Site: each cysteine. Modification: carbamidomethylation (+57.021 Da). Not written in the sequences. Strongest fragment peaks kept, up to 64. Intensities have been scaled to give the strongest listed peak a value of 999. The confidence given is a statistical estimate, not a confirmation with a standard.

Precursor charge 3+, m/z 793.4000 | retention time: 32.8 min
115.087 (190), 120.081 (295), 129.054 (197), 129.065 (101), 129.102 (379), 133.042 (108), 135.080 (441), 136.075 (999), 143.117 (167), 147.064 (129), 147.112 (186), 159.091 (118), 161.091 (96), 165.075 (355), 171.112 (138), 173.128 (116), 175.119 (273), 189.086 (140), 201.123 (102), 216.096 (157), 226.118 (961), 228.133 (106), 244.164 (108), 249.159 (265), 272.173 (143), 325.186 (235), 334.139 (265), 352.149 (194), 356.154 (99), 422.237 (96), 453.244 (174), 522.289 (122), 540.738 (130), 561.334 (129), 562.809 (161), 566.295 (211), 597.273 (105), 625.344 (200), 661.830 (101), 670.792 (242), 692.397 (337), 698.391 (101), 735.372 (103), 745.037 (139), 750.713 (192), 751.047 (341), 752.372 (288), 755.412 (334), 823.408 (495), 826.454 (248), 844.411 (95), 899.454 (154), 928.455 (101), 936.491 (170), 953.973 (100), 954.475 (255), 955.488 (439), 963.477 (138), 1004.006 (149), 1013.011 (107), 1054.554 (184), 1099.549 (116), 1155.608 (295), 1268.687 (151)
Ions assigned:
m/z 175.119: y1
m/z 561.334: y5
m/z 698.391: y6
m/z 755.412: y7
m/z 826.454: y8
m/z 955.488: y9
m/z 1054.554: y10
m/z 1155.608: y11
m/z 1268.687: y12
m/z 899.454: y17^2+
m/z 963.477: y18^2+
m/z 1013.011: y19^2+
m/z 750.713: y21^3+
m/z 129.065: b2
m/z 226.118: b3
m/z 453.244: b5
m/z 954.475: y18-H2O^2+
m/z 1004.006: y19-H2O^2+
m/z 325.186: int PQV
m/z 751.047: y21^3+ isotope
Putative IDs:
* GAPQVQAEEAELTVEAGHTATLR - 0.99
PTMs: none | Formula: C100H164N30O37 | Calculated monoisotopic mass: 2377.1874 Da | Error: -3.9 ppm | Matched intensity: 36% | Bond coverage: 14 of 22 | Protein: Basement membrane-specific heparan sulfate proteoglycan core protein (HSPG2, P98160) | Location: 3210-3232 | Precursor neutral mass: 2377.178 Da | Stretches of unproven order: G1-A2, A7-E11, T19-L22

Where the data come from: Source species: Homo sapiens. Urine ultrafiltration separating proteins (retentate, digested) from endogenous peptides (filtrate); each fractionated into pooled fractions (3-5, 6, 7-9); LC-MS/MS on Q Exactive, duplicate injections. Sample conditions: material: urine; clinical group: healthy; extract: protein fraction (ultrafiltration retentate, digested); fraction: fraction 6; method: LC-MS/MS, Q Exactive. Peptides were fragmented with HCD.